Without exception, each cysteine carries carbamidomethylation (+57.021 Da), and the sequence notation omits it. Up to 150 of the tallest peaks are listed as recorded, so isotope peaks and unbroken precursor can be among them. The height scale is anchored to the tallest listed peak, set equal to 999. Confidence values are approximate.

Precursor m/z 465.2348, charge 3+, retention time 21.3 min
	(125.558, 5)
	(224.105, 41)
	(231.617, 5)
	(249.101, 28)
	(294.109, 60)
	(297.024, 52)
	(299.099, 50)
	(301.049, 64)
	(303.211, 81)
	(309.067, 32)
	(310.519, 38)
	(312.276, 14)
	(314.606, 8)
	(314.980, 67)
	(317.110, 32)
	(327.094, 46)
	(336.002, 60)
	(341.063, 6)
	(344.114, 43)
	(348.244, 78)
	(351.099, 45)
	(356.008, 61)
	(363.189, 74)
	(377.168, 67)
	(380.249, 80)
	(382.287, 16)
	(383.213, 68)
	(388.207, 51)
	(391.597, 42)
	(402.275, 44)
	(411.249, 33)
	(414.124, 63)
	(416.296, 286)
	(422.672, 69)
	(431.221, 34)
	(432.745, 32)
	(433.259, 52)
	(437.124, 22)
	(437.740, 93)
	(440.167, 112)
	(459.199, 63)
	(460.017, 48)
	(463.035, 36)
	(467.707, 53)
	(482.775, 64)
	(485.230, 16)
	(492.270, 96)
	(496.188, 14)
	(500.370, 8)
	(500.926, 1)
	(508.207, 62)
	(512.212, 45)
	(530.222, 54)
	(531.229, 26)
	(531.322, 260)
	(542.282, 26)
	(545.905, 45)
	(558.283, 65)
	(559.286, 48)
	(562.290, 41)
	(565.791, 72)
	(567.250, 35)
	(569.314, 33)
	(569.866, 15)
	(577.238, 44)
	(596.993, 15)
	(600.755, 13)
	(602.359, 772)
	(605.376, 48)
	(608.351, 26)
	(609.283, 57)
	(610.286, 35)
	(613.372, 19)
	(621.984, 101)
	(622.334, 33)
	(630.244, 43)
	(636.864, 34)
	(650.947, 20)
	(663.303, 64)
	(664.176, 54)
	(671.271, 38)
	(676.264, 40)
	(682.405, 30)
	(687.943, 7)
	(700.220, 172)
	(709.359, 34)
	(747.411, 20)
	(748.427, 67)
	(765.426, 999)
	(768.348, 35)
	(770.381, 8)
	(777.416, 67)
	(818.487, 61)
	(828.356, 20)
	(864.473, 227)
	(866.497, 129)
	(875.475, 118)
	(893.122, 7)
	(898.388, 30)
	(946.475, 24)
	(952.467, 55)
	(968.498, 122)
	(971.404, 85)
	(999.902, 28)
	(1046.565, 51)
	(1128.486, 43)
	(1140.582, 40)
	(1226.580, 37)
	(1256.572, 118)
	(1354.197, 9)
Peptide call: SDNNVVYADIKR
Match confidence: probable, 90%
Also possible: n/a
Molecular formula: C59H96N18O21
Calculated mass: 1392.6997 Da
Mass error: -12.3 ppm
Matched intensity: 40%
Backbone bonds with an ion: 7 of 11
Precursor neutral mass: 1392.683 Da
Assigned peaks: 299.099 = b3-H2O, 303.211 = y2, 317.110 = b3, 383.213 = y6 2+, 414.124 = b4-NH3, 416.296 = y3, 432.745 = y7 2+, 512.212 = b5-H2O, 530.222 = b5, 531.229 = b5 iso1, 531.322 = y4, 602.359 = y5, 747.411 = y6-H2O, 765.426 = y6, 864.473 = y7

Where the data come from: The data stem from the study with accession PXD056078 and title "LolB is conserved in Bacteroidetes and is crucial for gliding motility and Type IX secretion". The sample comes from Flavobacterium johnsoniae. The proteins underwent trypsin digestion. Acquired on timsTOF Pro.